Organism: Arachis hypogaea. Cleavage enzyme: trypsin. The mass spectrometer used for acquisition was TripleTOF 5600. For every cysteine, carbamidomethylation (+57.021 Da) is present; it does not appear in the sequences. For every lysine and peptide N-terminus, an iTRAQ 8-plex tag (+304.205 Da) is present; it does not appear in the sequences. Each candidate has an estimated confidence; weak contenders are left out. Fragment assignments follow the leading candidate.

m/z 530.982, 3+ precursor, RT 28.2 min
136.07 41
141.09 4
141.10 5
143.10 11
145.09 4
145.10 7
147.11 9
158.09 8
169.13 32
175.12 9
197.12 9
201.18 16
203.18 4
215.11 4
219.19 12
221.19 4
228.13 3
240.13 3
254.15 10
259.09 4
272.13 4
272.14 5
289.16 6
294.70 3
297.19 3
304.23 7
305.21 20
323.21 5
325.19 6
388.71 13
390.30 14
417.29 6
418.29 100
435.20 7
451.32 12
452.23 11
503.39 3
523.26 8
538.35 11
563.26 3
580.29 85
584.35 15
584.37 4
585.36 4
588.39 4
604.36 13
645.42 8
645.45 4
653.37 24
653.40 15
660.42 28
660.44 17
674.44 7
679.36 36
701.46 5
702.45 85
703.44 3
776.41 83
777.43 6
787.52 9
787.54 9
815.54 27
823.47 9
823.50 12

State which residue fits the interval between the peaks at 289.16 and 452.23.
The step is 163.07; tyrosine (Y) has residue mass 163.06 and matches it.

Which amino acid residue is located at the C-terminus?
That is arginine (R).

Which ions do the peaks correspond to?
ion	m/z
y_1 +R	175.12
y_3 +GG	289.16
y_4 +Y	452.23
y_5 +A	523.26
y_6 +G	580.29
y_7 +V	679.36
y_8 +P	776.41
y_8^2	388.71
b_1 +I	418.29
b_3 +IG	588.39
b_4 +G	645.42
b_5 +G	702.45
b_6 +L	815.54
y_2-NH3	215.11
y_3-NH3	272.14
y_4-NH3	435.20
y_6-NH3	563.26
a_1	390.30
a_2	503.39
internal PVG	254.15
internal GGLP	325.19
cleaved tag	305.21

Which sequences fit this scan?
IIGGGLPVGAYGGR, probability 0.99

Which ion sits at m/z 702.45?
The ion at m/z 702.45 is b_5, corresponding to the first 5 residues (IIGGG), charge 1+.

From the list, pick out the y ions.
y1, y3, y4, y5, y6, y7 and y8.

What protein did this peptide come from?
glutamate-1-semialdehyde 2,1-aminomutase (Ahy_A06g026186, A0A445CJQ6), residues 315 to 328; number of other genes with the same peptide: 2.

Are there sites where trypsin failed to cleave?
Missed cleavages: none.